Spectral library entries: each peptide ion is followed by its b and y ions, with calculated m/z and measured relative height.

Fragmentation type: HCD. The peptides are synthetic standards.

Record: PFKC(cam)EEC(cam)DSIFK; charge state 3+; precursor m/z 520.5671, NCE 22
147.113; I=170 y(1) / 245.128; I=50 b(2)
294.181; I=140 y(2) / 331.652; I=20 b(5)^2+
385.181; I=50 y(6)^2+ / 396.173; I=170 b(6)^2+
407.265; I=10 y(3) / 476.189; I=80 b(7)^2+
494.297; I=150 y(4) / 533.702; I=250 b(8)^2+
577.218; I=140 b(9)^2+ / 594.239; I=40 y(9)^2+
609.324; I=150 y(5) / 633.760; I=160 b(10)^2+
658.286; I=470 y(10)^2+ / 662.297; I=20 b(5)
707.294; I=90 b(11)^2+ / 731.821; I=999 y(11)^2+
769.355; I=200 y(6) / 791.339; I=30 b(6)
898.398; I=50 y(7) / 1153.429; I=40 b(9)
1187.471; I=30 y(9) / 1266.513; I=10 b(10)

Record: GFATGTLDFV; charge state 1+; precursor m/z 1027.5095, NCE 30
205.097; I=765 b(2) / 265.155; I=957 y(2)
276.134; I=999 b(3) / 377.182; I=872 b(4)
380.182; I=340 y(3) / 434.203; I=340 b(5)
535.251; I=829 b(6) / 648.335; I=361 b(7)
763.362; I=701 b(8)

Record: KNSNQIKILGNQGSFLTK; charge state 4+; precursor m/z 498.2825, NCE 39
147.113; I=589 y(1) / 222.614; I=18 b(4)^2+
243.145; I=71 b(2) / 248.160; I=999 y(2)
254.660; I=54 y(4)^2+ / 286.643; I=54 b(5)^2+
330.177; I=54 b(3) / 361.245; I=517 y(3)
444.220; I=89 b(4) / 463.775; I=232 b(8)^2+
508.313; I=357 y(4) / 520.317; I=89 b(9)^2+
548.827; I=89 b(10)^2+ / 572.279; I=196 b(5)
595.345; I=214 y(5) / 605.849; I=89 b(11)^2+
652.366; I=410 y(6) / 653.380; I=107 y(12)^2+
685.363; I=339 b(6) / 780.425; I=36 y(7)
813.458; I=89 b(7) / 926.542; I=36 b(8)

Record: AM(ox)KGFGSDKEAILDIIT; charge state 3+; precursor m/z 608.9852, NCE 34
120.066; I=390 y(1) / 219.080; I=200 b(2)
233.150; I=240 y(2) / 276.136; I=30 b(5)^2+
347.175; I=70 b(3) / 404.196; I=50 b(4)
534.245; I=70 b(10)^2+ / 551.265; I=100 b(5)
569.763; I=310 b(11)^2+ / 608.286; I=50 b(6)
626.306; I=460 b(12)^2+ / 682.848; I=190 b(13)^2+
695.318; I=20 b(7) / 740.361; I=999 b(14)^2+
796.903; I=100 b(15)^2+ / 810.345; I=80 b(8)
938.440; I=30 b(9) / 1067.483; I=50 b(10)
1138.520; I=70 b(11) / 1251.604; I=40 b(12)
1364.688; I=20 b(13) / 1479.715; I=30 b(14)

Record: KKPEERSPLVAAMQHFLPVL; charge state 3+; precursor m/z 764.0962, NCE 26
129.102; I=360 b(2)^2+ / 132.102; I=90 y(1)
231.170; I=30 y(2) / 257.197; I=230 b(2)
328.223; I=809 y(3) / 441.307; I=90 y(4)
483.293; I=10 b(4) / 533.306; I=30 b(9)^2+
582.840; I=80 b(10)^2+ / 612.335; I=50 b(5)
618.359; I=50 b(11)^2+ / 653.878; I=50 b(12)^2+
719.398; I=40 b(13)^2+ / 725.434; I=30 y(6)
783.427; I=120 b(14)^2+ / 851.956; I=120 b(15)^2+
904.498; I=30 y(16)^2+ / 925.491; I=240 b(16)^2+
952.521; I=90 b(8) / 969.019; I=20 y(17)^2+
982.033; I=999 b(17)^2+ / 984.534; I=20 y(8)
1017.546; I=639 y(18)^2+ / 1055.571; I=10 y(9)
1080.093; I=100 b(19)^2+ / 1081.593; I=30 y(19)^2+
1126.608; I=20 y(10)